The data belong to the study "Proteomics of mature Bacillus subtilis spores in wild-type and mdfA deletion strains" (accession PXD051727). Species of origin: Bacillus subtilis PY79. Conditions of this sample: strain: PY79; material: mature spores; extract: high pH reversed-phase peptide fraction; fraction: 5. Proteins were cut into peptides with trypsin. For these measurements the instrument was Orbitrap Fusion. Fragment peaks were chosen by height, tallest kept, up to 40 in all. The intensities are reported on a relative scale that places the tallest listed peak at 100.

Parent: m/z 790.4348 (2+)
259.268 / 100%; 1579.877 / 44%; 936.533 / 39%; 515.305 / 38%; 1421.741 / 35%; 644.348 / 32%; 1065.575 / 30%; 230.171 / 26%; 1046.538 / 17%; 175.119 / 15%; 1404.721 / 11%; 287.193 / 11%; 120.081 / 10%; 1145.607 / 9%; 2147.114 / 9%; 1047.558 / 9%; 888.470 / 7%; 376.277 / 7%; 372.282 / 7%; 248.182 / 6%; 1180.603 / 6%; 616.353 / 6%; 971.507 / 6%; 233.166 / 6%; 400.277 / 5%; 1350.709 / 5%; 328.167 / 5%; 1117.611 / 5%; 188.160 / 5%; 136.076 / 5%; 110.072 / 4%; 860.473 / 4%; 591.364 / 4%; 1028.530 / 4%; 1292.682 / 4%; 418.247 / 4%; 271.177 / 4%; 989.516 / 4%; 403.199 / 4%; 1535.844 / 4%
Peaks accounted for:
175.12,y(1) +R
591.36,y(5)
936.53,y(8) +PFT
1065.58,y(9) +E
1180.60,y(10) +D
287.19,b(1) +[+229.1629]-G
400.28,b(2) +L
515.31,b(3) +D
644.35,b(4) +E
888.47,b(6) +PF
989.52,b(7) +T
1046.54,b(8) +G
1145.61,b(9) +V
1292.68,b(10) +F
271.18,y(2)-NH3
418.25,y(3)-NH3
1047.56,y(9)-H2O
971.51,b(7)-H2O
1028.53,b(8)-H2O
372.28,a(2)
616.35,a(4)
860.47,a(6)
1117.61,a(9)
1579.88,precursor
403.20,PFTG internal
120.08,immonium F
230.17,intact tag
Peptide call: [+229.1629]-GLDEPFTGVFIR, probability 0.99
Precursor mass error: -3.7 ppm
Explained intensity: 64%
Bond coverage: 10 of 11
Order not shown by the fragments: P5-F6